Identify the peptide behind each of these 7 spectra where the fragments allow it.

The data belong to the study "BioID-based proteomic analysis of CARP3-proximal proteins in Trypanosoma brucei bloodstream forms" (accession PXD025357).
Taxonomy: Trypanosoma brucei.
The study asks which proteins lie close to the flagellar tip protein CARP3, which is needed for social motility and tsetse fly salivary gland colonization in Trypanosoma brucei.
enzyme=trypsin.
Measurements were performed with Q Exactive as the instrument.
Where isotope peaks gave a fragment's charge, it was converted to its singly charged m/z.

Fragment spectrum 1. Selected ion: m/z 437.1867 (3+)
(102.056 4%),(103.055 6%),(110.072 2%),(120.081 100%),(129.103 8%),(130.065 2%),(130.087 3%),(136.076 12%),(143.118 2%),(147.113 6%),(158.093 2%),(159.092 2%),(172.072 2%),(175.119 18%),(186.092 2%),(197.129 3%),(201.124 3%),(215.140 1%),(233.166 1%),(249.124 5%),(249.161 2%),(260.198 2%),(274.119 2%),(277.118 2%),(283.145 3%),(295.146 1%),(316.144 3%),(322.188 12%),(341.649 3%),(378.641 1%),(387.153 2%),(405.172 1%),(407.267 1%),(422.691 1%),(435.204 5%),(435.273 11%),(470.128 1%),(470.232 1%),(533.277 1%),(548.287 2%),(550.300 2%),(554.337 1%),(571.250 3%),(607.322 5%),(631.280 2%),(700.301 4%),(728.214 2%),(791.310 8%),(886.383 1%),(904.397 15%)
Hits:
#1 FEELC[Carbamidomethyl]GDLFR and an aluminium ion in place of three protons (+23.958 Da), position not fixed by the fragments	90%
Annotation:
ion	m/z
imm E	102.056
imm F	120.081
y1-NH3	158.093
y1	175.119
a2	249.124
b2	277.118
y5 2+	316.144
y2	322.188
y6-H2O 2+	387.153
y3	435.273
int LC[Carbamidomethyl]GD[Cation:Al]	470.128
y5	631.280
y6	791.310
y7-H2O	886.383
y7	904.397

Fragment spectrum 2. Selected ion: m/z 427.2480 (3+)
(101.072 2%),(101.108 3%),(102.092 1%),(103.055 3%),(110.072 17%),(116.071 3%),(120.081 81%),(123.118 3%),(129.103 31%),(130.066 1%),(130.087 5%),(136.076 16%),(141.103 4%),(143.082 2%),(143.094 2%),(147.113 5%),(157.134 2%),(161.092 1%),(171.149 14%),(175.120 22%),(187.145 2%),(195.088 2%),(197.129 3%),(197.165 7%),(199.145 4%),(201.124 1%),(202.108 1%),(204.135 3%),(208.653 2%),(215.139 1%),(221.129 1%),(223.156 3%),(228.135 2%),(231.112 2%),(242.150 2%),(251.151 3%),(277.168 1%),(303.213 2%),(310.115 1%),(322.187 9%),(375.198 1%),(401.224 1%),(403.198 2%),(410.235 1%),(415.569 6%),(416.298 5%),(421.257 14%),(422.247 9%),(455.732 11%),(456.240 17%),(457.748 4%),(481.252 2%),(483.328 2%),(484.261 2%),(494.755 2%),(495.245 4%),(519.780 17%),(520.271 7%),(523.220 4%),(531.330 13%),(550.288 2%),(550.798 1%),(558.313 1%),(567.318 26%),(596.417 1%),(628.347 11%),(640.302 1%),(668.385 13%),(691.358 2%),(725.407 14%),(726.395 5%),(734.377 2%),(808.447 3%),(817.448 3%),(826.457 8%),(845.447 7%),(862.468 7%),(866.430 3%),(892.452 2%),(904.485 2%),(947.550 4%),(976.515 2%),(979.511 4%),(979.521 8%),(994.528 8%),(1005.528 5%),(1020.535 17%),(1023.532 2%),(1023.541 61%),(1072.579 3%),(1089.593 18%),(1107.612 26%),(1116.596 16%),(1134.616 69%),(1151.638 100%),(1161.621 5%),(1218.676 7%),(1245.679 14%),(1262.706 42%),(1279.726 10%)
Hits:
#1 KLAGILVELTGK and a calcium ion in place of two protons (+37.947 Da), position not fixed by the fragments	90%
Annotation:
ion	m/z
a1	101.108
y1-H2O	129.103
y1-NH3	130.087
y1	147.113
y4-NH3 2+	201.124
y2	204.135
int LAG	242.150
b5	483.328
y9 2+	484.261
y10 2+	519.780
b11-H2O 2+	558.313
b11 2+	567.318
b6	596.417
b8-NH3	845.447
b8	862.468
y10-H2O	1020.535
b11-NH3	1116.596
y11-NH3	1134.616
y11	1151.638
precursor	1279.726

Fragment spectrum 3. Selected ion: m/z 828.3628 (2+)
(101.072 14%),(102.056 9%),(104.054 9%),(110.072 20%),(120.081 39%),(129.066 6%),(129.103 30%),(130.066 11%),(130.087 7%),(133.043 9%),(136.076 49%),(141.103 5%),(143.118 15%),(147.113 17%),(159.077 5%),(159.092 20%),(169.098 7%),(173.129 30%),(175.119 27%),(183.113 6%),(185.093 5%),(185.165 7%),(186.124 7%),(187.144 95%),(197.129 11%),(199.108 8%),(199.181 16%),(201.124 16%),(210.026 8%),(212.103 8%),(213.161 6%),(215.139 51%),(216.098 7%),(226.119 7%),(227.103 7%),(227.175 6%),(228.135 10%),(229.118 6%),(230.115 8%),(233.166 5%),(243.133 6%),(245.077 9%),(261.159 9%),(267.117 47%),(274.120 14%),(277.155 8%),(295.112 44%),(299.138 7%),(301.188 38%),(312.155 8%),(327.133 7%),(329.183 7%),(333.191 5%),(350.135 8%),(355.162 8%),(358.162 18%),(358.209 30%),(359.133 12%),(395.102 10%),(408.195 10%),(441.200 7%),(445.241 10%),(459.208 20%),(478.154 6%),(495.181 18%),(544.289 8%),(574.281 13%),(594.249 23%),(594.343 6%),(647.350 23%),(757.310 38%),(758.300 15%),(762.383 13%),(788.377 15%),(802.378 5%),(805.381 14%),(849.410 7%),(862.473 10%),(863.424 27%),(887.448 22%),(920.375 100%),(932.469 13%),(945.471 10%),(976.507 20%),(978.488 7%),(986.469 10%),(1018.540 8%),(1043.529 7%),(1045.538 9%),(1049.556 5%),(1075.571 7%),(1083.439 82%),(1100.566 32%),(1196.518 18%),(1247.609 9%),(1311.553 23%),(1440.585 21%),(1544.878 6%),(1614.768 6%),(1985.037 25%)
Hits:
#1 TLEDLYYYVC[Carbamidomethyl]C[Carbamidomethyl]R with an M+1 precursor	90%
Annotation:
ion	m/z
imm E	102.056
imm C(cam)	133.043
imm Y	136.076
y1	175.119
a2	187.144
b2-H2O	197.129
b2	215.139
int LED	358.162
b4-H2O	441.200
b4	459.208
y3-NH3	478.154
y3	495.181
y4	594.249
y5	757.310
y6	920.375
y7	1083.439
y8	1196.518
y9	1311.553
y10	1440.585

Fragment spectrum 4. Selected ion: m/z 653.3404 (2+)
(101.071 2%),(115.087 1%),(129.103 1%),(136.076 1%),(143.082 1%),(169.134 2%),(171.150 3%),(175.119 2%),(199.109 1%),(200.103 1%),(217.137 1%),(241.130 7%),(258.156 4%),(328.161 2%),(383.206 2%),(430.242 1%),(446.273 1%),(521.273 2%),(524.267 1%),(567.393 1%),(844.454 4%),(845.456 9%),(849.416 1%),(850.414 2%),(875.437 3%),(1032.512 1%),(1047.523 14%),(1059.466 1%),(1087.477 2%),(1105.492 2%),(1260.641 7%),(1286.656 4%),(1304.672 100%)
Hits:
#1 TRPTASFNPTGR with an M+1 precursor	85%
Annotation:
ion	m/z
y1	175.119
b2-NH3	241.130
b2	258.156
y4	430.242
y10 2+	524.267
y8	849.416
y8 M+1	850.414
b8	875.437
y10	1047.523
precursor	1304.672

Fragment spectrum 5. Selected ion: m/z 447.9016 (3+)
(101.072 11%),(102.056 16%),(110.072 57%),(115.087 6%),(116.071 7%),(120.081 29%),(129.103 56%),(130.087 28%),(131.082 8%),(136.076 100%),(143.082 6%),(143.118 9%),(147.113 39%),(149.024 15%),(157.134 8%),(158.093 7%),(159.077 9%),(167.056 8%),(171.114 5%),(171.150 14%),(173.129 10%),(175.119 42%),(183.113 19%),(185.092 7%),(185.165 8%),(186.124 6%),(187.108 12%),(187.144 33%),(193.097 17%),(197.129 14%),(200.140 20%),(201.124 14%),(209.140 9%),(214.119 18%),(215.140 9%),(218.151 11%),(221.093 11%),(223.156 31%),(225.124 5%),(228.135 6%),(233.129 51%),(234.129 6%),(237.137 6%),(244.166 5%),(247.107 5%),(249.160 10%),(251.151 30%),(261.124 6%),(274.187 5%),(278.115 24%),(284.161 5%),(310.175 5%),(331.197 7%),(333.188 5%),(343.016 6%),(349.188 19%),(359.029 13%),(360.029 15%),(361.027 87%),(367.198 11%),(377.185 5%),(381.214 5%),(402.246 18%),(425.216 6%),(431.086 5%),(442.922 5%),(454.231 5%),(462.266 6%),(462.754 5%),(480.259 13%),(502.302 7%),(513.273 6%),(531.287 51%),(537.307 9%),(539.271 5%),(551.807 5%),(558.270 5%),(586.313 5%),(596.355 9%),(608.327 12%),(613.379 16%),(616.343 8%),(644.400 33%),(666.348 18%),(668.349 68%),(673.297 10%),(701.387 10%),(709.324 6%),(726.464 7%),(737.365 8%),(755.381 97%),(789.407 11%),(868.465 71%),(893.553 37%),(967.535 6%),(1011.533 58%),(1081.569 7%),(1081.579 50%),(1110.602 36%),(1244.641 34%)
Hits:
#1 PYGGVLSHEQVR	99%
Annotation:
ion	m/z
imm Q	101.072
imm E	102.056
imm H	110.072
imm Y	136.076
y1-NH3	158.093
y1	175.119
int GGV	214.119
a2	233.129
b2	261.124
y2	274.187
int YGG	278.115
int YGGV	377.185
y3	402.246
y4	531.287
y5	668.349
y6-H2O	737.365
y6	755.381
y7	868.465
y8	967.535
y10	1081.579
y11	1244.641

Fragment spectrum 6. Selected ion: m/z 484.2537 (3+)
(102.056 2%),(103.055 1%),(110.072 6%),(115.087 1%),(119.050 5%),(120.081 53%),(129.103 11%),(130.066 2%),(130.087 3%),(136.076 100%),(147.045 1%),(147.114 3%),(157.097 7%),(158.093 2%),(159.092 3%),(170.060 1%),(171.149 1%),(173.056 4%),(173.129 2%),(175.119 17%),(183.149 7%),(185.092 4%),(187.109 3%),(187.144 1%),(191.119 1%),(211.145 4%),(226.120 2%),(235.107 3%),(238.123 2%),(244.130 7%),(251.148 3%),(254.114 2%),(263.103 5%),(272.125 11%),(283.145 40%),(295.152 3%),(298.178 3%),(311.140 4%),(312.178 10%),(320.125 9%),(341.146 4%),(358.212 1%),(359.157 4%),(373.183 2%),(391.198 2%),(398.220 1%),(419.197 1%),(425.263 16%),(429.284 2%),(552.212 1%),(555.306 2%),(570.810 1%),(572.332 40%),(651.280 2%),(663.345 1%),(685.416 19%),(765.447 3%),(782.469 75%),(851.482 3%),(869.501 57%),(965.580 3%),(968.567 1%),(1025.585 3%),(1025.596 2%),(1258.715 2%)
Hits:
#1 YFN[Deamidated]GVSPLFLHR	99%
Annotation:
ion	m/z
imm H	110.072
imm F	120.081
int GV-CO	129.103
imm Y	136.076
int GV	157.097
y1-NH3	158.093
int N[Deamidated]G	173.056
y1	175.119
int PL-CO	183.149
int SP	185.092
int VS	187.109
int PL	211.145
int GVS-H2O	226.120
int FN[Deamidated]-CO	235.107
int GVS	244.130
int FN[Deamidated]	263.103
int N[Deamidated]GV	272.125
a2	283.145
y2-NH3	295.152
int SPL	298.178
b2	311.140
y2	312.178
int FN[Deamidated]G	320.125
int PLF	358.212
int N[Deamidated]GVS	359.157
int FLH	398.220
y3	425.263
y4-NH3	555.306
y10 2+	570.810
y4	572.332
b6-H2O	651.280
y5	685.416
y6-NH3	765.447
y6	782.469
y7-H2O	851.482
y7	869.501
y8	968.567
y9	1025.585

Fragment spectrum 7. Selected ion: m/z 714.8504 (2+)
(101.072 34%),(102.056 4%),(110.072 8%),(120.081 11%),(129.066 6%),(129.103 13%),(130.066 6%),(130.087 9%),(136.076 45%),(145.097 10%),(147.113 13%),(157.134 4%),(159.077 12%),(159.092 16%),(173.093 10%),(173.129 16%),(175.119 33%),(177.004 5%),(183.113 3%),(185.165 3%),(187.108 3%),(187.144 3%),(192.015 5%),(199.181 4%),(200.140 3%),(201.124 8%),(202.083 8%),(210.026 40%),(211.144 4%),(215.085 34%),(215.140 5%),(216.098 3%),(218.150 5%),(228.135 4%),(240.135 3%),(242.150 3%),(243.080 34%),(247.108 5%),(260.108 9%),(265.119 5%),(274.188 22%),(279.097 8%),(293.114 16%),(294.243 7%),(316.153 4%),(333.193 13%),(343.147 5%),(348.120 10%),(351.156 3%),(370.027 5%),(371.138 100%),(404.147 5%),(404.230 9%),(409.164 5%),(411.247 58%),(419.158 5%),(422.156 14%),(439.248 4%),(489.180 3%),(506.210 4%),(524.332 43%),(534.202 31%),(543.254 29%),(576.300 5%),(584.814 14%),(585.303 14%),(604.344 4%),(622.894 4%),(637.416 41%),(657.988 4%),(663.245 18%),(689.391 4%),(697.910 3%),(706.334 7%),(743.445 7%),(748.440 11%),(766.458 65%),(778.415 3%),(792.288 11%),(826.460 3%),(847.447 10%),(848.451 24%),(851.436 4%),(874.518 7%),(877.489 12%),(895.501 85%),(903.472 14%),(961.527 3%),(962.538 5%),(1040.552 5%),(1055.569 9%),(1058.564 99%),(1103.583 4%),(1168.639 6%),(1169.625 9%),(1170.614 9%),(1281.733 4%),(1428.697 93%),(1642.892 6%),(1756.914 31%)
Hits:
#1 C[Pyro-carbamidomethyl]VQYEELLHVR	75%
Annotation:
ion	m/z
imm Q	101.072
imm E	102.056
imm H	110.072
imm Y	136.076
y1	175.119
int VQ-CO	200.140
a2	215.085
int VQ	228.135
b2	243.080
int YE-CO	265.119
y2	274.188
int YE	293.114
a3	343.147
b3	371.138
int YEE-H2O	404.147
y3	411.247
int YEE	422.156
y7-H2O 2+	439.248
a4	506.210
y4	524.332
b4	534.202
y9-H2O 2+	584.814
y9-NH3 2+	585.303
y5	637.416
b5	663.245
precursor-NH3 2+	706.334
y6	766.458
b6	792.288
y7-H2O	877.489
y7	895.501
y8-H2O	1040.552
y8	1058.564
precursor	1428.697